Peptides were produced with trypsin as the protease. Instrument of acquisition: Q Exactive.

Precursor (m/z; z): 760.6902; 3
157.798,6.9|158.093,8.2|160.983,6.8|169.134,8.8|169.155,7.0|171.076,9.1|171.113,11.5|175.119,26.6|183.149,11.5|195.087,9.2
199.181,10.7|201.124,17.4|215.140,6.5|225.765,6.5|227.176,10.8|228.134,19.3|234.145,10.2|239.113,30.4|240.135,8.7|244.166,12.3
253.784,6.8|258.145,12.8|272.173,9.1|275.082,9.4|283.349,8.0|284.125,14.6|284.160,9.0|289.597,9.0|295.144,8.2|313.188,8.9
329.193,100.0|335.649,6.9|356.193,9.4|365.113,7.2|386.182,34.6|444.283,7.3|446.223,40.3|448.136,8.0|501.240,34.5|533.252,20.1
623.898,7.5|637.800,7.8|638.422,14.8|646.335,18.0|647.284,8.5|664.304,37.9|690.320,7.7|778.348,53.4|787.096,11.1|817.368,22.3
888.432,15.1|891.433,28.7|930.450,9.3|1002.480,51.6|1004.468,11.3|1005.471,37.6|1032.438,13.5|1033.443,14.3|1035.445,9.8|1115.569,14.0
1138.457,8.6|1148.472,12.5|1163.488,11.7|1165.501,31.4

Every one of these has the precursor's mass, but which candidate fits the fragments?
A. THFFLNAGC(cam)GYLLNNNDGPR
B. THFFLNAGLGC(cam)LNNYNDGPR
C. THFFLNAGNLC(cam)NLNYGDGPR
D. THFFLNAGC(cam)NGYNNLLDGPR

Choose C, THFFLNAGNLC(cam)NLNYGDGPR. Ion types: b and y; matched: 8 for A, 8 for B, 17 for C and 8 for D.

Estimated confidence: 0.99
Annotation: 158.093 -> y1-NH3 | 175.119 -> y1 | 228.134 -> int LN | 239.113 -> b2 | 272.173 -> y2 | 275.082 -> int C(cam)N | 295.144 -> int FF | 329.193 -> y3 | 356.193 -> int LNAG | 386.182 -> b3 | 446.223 -> y8^2+ | 501.240 -> y5 | 533.252 -> b4 | 646.335 -> b5 | 647.284 -> y6-NH3 | 664.304 -> y6 | 778.348 -> y7 | 888.432 -> b8 | 891.433 -> y8 | 1002.480 -> b9 | 1005.471 -> y9 | 1115.569 -> b10 | 1148.472 -> y10-NH3 | 1165.501 -> y10